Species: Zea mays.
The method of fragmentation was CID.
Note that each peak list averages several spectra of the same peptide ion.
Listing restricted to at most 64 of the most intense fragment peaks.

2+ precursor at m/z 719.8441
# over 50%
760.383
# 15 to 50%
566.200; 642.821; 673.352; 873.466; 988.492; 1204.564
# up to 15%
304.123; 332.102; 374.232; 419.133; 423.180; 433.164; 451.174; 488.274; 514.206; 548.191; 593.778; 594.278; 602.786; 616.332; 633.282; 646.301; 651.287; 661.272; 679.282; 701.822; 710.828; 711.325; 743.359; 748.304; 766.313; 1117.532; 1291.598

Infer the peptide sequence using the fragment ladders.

Neutral mass 1437.674 Da (precursor m/z 719.8441, 2+).

y ladder from the C-terminus, baseline water + proton = 19.018:
y 374.232: +355.214 = an unassigned stretch
y 488.274: +114.042 = N
y 616.332: +128.058 = Q
y 673.352: +57.020 = G
y 760.383: +87.031 = S
y 873.466: +113.083 = L/I
y 988.492: +115.026 = D
y 1117.532: +129.040 = E
y 1204.564: +87.032 = S
y 1291.598: +87.034 = S
Subtract the last y ion from the whole peptide (MH+): 147.08 = F

Take a proton (1.007) as the start and read the b series from the N-terminus:
b 451.174: +450.167 = an unassigned stretch
b 566.200: +115.026 = D
b 679.282: +113.082 = L/I
b 766.313: +87.031 = S

Result: FSSEDLSGQN{355.214}, incomplete where a mass is shown. L is written for L/I.

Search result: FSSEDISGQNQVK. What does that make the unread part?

355.214 Da is QVK, whose residues add up to 355.222.
Total: 1437.674 Da calculated, 1437.674 Da from the precursor.

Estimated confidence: high
Annotation: 374.232 y3 +QVK, 488.274 y4 +N, 616.332 y5 +Q, 673.352 y6 +G, 760.383 y7 +S, 873.466 y8 +I, 988.492 y9 +D, 1117.532 y10 +E, 1204.564 y11 +S, 602.786 y11++, 1291.598 y12 +S, 646.301 y12++, 451.174 b4, 566.200 b5 +D, 679.282 b6 +I, 766.313 b7 +S, 743.359 y7-NH3, 593.778 y11-H2O++, 594.278 y11-NH3++, 304.123 b3-H2O, 433.164 b4-H2O, 548.191 b5-H2O, 661.272 b6-H2O, 748.304 b7-H2O, 423.180 a4, 651.287 a6, 710.828 p-H2O++, 711.325 p-NH3++, 332.102 int. SED, 419.133 int. SSED